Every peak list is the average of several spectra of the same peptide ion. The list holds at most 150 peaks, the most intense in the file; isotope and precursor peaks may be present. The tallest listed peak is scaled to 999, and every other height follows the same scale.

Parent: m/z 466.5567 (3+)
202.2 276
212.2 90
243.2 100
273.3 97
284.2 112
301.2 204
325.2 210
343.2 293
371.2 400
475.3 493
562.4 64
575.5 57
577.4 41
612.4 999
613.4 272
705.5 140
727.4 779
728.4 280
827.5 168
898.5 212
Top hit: SNGEIAVDHYHR
Reliability: strong
Close rivals: nothing close
PTMs: none
Monoisotopic mass: 1396.6484 Da
Explained intensity: 66%
Bond coverage: 4 of 11
Order taken from the database: S1-N2, G3-V7, Y10-R12
Peak assignments: 202.2 = b2, 371.2 = b4-NH3, 475.3 = y3, 612.4 = y4, 613.4 = y4 13C, 727.4 = y5, 728.4 = y5 13C

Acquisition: Sample source (organism): Zea mays. The fragmentation method was HCD. Expect fragment mass errors of up to 0.5 m/z.